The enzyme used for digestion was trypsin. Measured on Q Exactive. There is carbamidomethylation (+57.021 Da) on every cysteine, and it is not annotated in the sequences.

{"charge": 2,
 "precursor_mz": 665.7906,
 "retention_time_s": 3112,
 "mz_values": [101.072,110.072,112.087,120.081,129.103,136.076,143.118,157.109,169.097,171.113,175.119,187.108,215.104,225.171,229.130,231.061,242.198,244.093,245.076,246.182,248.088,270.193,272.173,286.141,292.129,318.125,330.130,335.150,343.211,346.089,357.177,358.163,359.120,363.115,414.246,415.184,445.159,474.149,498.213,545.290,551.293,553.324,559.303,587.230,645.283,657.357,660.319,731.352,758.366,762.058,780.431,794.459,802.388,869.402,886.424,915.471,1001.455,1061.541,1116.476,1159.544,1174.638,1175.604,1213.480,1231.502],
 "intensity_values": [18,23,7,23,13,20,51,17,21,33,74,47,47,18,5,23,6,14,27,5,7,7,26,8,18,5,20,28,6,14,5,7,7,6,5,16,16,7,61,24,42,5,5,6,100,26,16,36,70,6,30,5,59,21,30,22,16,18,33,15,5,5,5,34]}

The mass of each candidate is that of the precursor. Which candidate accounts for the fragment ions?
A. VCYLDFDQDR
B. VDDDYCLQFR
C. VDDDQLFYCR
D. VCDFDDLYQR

VDDDQLFYCR, labeled C. Count of matched b and y ions: 2 for A, 8 for B, 12 for C and 2 for D.

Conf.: 99%
Peak labels: immonium Q at 101.072, immonium R-17 at 112.087, immonium F at 120.081, immonium Y at 136.076, y1-18 at 157.109, y1 at 175.119, a2 at 187.108, b2 at 215.104, DD internal at 231.061, DQ internal at 244.093, y2-17 at 318.125, b3 at 330.130, y2 at 335.150, DDD internal at 346.089, DQL internal at 357.177, DDQ internal at 359.120, b4 at 445.159, DDDQ internal at 474.149, y3 at 498.213, y4 at 645.283, y5 at 758.366, y6-17 at 869.402, y6 at 886.424, y7 at 1001.455, y8 at 1116.476, y9 at 1231.502